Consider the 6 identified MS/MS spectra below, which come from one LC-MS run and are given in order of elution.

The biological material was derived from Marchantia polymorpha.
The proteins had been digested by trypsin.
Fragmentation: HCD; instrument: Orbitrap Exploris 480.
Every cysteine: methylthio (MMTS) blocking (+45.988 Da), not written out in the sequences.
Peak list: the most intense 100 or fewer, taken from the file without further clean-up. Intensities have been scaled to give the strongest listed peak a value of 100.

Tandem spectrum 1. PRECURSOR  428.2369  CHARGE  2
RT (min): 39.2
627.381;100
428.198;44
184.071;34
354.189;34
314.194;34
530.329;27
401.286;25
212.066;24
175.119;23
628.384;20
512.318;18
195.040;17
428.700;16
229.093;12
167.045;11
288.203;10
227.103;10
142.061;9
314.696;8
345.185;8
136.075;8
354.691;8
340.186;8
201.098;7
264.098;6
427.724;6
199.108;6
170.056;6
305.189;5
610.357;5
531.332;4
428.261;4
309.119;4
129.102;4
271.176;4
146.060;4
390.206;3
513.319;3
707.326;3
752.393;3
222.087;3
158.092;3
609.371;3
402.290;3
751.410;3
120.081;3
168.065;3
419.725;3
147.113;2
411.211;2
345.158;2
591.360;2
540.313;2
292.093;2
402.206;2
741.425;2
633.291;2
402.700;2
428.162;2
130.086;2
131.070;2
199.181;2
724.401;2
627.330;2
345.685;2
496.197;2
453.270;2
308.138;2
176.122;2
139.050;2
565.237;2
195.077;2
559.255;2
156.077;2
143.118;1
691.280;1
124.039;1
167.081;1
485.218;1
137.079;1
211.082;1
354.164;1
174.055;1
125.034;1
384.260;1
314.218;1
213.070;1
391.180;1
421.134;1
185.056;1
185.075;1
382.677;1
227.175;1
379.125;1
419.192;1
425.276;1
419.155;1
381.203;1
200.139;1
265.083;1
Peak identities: 175.119 is y1, 288.203 is y2, 401.286 is y3, 530.329 is y4, 627.381 is y5, 314.194 is y5^2+, 741.425 is y6, 229.093 is b2, 158.092 is y1-17, 271.176 is y2-17, 384.260 is y3-17, 512.318 is y4-18, 609.371 is y5-18, 610.357 is y5-17, 305.189 is y5-18^2+, 724.401 is y6-17, 211.082 is b2-18, 212.066 is b2-17, 308.138 is b3-18, 309.119 is b3-17, 201.098 is a2, 419.725 is precursor-17^2+, 199.108 is int(PE-28), 199.181 is int(LL-28), 227.103 is int(PE), 227.175 is int(LL), 340.186 is int(PEL), 453.270 is int(PELL), 176.122 is y1 13C, 213.070 is b2-17 13C, 314.696 is y5^2+ 13C, 402.290 is y3 13C, 513.319 is y4-18 13C, 531.332 is y4 13C, 628.384 is y5 13C
Potential peptides: {"NNPELLR": 0.99}
Mods: none; Precursor mass error: -2.1 ppm; Species: Marchantia polymorpha

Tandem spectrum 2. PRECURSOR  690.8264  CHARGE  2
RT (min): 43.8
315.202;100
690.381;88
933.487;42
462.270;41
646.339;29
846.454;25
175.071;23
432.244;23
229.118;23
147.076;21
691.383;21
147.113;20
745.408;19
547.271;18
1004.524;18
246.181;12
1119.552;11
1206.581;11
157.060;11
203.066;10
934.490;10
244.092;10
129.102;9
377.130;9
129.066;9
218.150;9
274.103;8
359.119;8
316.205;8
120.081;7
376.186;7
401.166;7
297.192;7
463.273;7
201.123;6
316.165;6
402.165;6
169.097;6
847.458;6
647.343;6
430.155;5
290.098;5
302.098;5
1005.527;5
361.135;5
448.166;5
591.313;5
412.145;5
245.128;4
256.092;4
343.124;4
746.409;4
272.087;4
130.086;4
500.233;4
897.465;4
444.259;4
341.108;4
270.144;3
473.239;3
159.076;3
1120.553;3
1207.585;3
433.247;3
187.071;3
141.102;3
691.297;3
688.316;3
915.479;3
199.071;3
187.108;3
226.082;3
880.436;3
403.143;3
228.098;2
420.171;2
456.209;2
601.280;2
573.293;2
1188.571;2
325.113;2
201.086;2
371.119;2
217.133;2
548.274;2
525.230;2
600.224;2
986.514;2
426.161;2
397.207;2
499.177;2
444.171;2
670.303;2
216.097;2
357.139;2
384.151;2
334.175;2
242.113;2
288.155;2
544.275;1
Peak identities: 147.113 is y1, 246.181 is y2, 432.244 is y4, 547.271 is y5, 646.339 is y6, 745.408 is y7, 846.454 is y8, 933.487 is y9, 1004.524 is y10, 1119.552 is y11, 1206.581 is y12, 175.071 is b2, 377.130 is b4, 448.166 is b5, 129.102 is y1-18, 130.086 is y1-17, 915.479 is y9-18, 986.514 is y10-18, 1188.571 is y12-18, 157.060 is b2-18, 244.092 is b3-18, 359.119 is b4-18, 430.155 is b5-18, 147.076 is a2, 420.171 is a5, 159.076 is int(AS), 187.071 is int(DA), 201.123 is int(TV), 203.066 is int(SD), 229.118 is int(EV), 256.092 is int(SDA-18), 270.144 is int(STV-18), 272.087 is int(SSD-18), 274.103 is int(SDA), 288.155 is int(STV), 290.098 is int(SSD), 302.098 is int(DGE), 361.135 is int(SSDA), 401.166 is int(VDGE), 433.247 is y4 13C, 548.274 is y5 13C, 647.343 is y6 13C, 746.409 is y7 13C, 847.458 is y8 13C, 934.490 is y9 13C, 1005.527 is y10 13C, 1120.553 is y11 13C, 1207.585 is y12 13C
Potential peptides: {"SSSDASTVVDGEVK": 0.99}
Mods: none; Precursor mass error: -2.4 ppm; Species: Marchantia polymorpha

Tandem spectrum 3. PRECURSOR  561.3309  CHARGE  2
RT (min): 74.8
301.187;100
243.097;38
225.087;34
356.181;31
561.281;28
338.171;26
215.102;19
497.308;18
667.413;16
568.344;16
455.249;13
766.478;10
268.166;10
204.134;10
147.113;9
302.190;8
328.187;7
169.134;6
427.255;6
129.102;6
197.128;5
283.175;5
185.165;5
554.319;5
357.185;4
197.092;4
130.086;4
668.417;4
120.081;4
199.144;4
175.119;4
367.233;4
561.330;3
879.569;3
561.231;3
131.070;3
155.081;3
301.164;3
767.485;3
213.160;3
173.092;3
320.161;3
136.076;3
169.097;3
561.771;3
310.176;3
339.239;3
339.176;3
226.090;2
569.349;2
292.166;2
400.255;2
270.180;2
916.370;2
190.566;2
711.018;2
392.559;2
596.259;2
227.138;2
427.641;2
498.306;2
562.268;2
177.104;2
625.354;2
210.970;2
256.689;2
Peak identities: 147.113 is y1, 204.134 is y2, 301.187 is y3, 400.255 is y4, 497.308 is y5, 568.344 is y6, 667.413 is y7, 766.478 is y8, 879.569 is y9, 243.097 is b2, 356.181 is b3, 455.249 is b4, 554.319 is b5, 625.354 is b6, 129.102 is y1-18, 130.086 is y1-17, 283.175 is y3-18, 225.087 is b2-18, 338.171 is b3-18, 215.102 is a2, 328.187 is a3, 427.255 is a4, 561.330 is precursor^2+, 155.081 is int(PG), 169.097 is int(AP), 169.134 is int(PV-28), 185.165 is int(LV-28), 197.128 is int(PV), 199.144 is int(VV), 213.160 is int(LV), 268.166 is int(VAP), 270.180 is int(VVA), 367.233 is int(VVAP), 226.090 is b2-18 13C, 302.190 is y3 13C, 339.176 is b3-18 13C, 357.185 is b3 13C, 498.306 is y5 13C, 569.349 is y6 13C, 668.417 is y7 13C, 767.485 is y8 13C
Potential peptides: {"[+26.0157]-ESLVVAPVPGK": 0.90}
Mods: an acetaldehyde adduct on the N-terminus; Precursor mass error: -1.7 ppm

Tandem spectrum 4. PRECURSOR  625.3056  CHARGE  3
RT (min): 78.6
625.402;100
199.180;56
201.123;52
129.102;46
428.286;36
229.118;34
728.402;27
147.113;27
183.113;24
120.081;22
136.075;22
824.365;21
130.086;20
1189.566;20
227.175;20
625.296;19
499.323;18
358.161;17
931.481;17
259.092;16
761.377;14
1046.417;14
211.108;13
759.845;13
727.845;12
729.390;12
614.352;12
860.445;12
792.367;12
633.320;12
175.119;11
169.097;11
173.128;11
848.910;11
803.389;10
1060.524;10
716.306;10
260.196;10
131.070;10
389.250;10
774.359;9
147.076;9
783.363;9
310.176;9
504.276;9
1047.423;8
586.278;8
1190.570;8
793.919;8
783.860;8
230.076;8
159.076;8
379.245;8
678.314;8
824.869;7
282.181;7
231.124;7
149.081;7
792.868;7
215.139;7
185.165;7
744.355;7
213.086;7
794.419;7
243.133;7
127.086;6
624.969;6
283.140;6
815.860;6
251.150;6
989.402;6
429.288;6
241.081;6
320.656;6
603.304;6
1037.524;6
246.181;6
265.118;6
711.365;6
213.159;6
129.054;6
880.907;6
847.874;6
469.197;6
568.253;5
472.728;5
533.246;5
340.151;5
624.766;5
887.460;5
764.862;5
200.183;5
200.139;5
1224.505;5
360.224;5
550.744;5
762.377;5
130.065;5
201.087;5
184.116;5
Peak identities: 147.113 is y1, 246.181 is y2, 360.224 is y3, 603.304 is y5, 1037.524 is y9, 678.314 is y12^2+, 759.845 is y13^2+, 824.365 is y14^2+, 880.907 is y15^2+, 227.175 is b2, 129.102 is y1-18, 130.086 is y1-17, 586.278 is y5-17, 727.845 is y13-64^2+, 792.367 is y14-64^2+, 815.860 is y14-17^2+, 848.910 is y15-64^2+, 199.180 is a2, 136.075 is imm Y, 200.183 is a2 13C, 792.868 is y14-64^2+ 13C, 824.869 is y14^2+ 13C
Potential peptides: {"LLEYGNM[+15.9949]LVAEQDNVK, carrying a sodium ion in place of a proton (+21.982 Da) at an undetermined site": 0.90}

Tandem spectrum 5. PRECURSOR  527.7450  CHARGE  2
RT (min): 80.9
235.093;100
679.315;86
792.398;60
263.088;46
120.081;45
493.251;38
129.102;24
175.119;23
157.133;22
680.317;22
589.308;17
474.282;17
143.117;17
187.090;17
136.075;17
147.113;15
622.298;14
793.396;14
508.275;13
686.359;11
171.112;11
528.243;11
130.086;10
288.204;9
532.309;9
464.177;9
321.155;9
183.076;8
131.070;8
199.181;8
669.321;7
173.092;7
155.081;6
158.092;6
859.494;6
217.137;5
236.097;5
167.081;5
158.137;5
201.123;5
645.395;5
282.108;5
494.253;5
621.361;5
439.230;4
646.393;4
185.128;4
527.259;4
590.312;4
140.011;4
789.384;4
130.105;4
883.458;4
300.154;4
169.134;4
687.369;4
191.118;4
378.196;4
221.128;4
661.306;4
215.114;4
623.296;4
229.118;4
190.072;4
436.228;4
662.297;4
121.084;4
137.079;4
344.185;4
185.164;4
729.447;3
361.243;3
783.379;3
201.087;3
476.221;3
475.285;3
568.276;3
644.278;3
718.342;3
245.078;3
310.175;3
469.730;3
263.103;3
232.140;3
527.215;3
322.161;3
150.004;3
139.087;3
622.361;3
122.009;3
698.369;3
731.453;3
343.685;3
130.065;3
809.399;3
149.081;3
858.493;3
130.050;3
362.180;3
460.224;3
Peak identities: 175.119 is y1, 232.140 is y2, 436.228 is y4, 493.251 is y5, 622.298 is y6, 679.315 is y7, 792.398 is y8, 263.088 is b2, 158.092 is y1-17, 215.114 is y2-17, 362.180 is y3-17, 476.221 is y5-17, 661.306 is y7-18, 245.078 is b2-18, 122.009 is a1, 235.093 is a2, 143.117 is int(LG-28), 171.112 is int(LG), 300.154 is int(LGE), 120.081 is imm F, 121.084 is imm F 13C, 236.097 is a2 13C, 494.253 is y5 13C, 623.296 is y6 13C, 680.317 is y7 13C, 793.396 is y8 13C
Potential peptides: {"CLLGEGGFGR": 0.99}
Mods: only the fixed ones; Precursor mass error: +1.8 ppm

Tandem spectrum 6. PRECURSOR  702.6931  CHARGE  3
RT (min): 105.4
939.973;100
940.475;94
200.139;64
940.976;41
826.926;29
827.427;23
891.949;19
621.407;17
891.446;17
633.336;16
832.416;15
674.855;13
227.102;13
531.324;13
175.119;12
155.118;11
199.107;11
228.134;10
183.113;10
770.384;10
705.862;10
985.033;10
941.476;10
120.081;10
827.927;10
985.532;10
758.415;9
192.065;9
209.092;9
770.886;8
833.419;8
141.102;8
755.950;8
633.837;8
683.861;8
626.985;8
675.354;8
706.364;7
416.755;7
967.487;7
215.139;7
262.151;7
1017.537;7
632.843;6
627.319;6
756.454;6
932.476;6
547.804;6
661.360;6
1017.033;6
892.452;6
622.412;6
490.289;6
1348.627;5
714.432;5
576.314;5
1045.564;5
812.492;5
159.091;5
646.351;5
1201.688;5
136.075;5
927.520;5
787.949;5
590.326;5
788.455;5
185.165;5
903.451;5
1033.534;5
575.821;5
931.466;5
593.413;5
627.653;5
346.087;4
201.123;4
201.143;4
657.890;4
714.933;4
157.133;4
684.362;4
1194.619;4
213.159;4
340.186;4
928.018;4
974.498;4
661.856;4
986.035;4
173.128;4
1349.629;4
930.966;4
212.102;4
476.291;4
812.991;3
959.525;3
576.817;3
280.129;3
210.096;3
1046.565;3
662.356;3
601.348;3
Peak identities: 175.119 is y1, 531.324 is y5, 646.351 is y6, 832.416 is y8, 903.451 is y9, 974.498 is y10, 770.384 is y15^2+, 826.926 is y16^2+, 891.446 is y17^2+, 939.973 is y18^2+, 626.985 is y18^3+, 228.134 is b2, 932.476 is b8, 930.966 is y18-18^2+, 931.466 is y18-17^2+, 200.139 is a2, 173.128 is int(TV-28), 183.113 is int(TV-18), 199.107 is int(PE-28), 201.123 is int(TV), 209.092 is int(PE-18), 215.139 is int(TI), 227.102 is int(PE), 340.186 is int(IPE), 201.143 is a2 13C, 627.319 is y18^3+ 13C, 627.653 is y18^3+ 13C2, 770.886 is y15^2+ 13C, 827.427 is y16^2+ 13C, 827.927 is y16^2+ 13C2, 833.419 is y8 13C, 891.949 is y17^2+ 13C, 892.452 is y17^2+ 13C2, 940.475 is y18^2+ 13C, 940.976 is y18^2+ 13C2, 941.476 is y18^2+ 13C3
Potential peptides: {"NIPELETITVAAGEDTAIAR with a sodium ion in place of a proton (+21.982 Da); the site is not settled": 0.90}